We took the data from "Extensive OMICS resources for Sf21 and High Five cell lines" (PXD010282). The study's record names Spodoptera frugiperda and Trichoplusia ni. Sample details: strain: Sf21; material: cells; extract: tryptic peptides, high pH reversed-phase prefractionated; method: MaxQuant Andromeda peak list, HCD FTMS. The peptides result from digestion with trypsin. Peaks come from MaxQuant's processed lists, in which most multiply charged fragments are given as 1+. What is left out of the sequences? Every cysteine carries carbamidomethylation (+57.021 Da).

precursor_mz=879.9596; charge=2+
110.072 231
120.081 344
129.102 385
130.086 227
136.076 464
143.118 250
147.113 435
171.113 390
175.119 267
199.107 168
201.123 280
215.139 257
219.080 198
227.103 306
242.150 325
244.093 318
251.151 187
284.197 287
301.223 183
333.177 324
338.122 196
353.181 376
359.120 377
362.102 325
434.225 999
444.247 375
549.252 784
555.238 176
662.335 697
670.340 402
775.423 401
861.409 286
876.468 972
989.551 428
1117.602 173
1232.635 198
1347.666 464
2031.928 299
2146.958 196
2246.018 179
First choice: LGLQDDQITIIDTGEK (near certain)
Modified residues: none | Elemental formula: C75H127N19O29 | Calculated monoisotopic mass: 1757.9047 Da | Error: -0.0 ppm | Taxon: Spodoptera frugiperda | Observed mass: 1757.905 Da
Explained peaks:
129.102: y1-H2O+
130.086: y1-NH3+
143.118: a2+
147.113: y1+
171.113: b2+
215.139: int. IT
242.150: int. LQ
244.093: int. QD
284.197: b3+
333.177: y3+
359.120: int. QDD
434.225: y4+
549.252: y5+
662.335: y6+
775.423: y7+
876.468: y8+
989.551: y9+
1117.602: y10+
1232.635: y11+
1347.666: y12+